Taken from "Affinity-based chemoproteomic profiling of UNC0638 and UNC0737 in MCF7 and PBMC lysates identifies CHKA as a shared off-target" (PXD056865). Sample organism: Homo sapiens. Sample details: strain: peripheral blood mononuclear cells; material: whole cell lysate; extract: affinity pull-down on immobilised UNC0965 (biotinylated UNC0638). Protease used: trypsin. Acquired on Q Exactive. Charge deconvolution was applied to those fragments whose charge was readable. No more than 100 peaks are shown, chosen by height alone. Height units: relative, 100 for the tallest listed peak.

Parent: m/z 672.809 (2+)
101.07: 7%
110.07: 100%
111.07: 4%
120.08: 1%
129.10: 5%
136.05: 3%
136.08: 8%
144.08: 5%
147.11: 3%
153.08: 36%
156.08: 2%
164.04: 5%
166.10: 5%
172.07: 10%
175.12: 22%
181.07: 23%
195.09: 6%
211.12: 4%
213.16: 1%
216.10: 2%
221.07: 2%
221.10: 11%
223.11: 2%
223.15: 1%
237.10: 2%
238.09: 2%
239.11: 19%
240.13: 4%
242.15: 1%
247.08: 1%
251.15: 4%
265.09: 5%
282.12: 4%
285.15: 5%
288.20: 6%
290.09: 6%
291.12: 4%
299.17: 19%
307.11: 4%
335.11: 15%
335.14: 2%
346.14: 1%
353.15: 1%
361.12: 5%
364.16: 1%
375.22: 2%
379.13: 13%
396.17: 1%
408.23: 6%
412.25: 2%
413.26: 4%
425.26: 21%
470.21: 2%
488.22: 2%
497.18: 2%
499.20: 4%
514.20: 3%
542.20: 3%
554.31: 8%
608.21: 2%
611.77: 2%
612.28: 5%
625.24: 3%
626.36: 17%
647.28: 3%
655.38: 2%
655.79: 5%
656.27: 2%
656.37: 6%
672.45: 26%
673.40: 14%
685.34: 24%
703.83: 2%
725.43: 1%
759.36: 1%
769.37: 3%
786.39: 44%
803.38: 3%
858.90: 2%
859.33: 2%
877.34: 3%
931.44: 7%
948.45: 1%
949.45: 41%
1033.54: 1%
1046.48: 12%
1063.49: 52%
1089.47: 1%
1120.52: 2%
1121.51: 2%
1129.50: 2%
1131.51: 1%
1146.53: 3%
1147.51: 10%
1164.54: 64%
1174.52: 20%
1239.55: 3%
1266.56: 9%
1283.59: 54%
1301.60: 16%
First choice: [Carbamyl]-HTNYTMEHIR - 0.85
PTMs: carbamylation on the N-terminus | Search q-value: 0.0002 | Precursor neutral mass: 1343.603 Da
Matched peaks: 110.07 -> imm(H), 111.07 -> imm(H) 13C, 136.08 -> imm(Y), 153.08 -> a1, 175.12 -> y1, 181.07 -> b1, 216.10 -> internal TN, 223.15 -> internal HI-CO, 251.15 -> internal HI, 282.12 -> b2, 288.20 -> y2, 379.13 -> b3-NH3, 408.23 -> y3-NH3, 425.26 -> y3, 499.20 -> internal TMEH, 542.20 -> b4-NH3, 554.31 -> y4, 685.34 -> y5, 769.37 -> y6-NH3, 786.39 -> y6, 931.44 -> y7-H2O, 949.45 -> y7, 1046.48 -> y8-NH3, 1063.49 -> y8, 1146.53 -> y9-H2O, 1147.51 -> y9-NH3, 1164.54 -> y9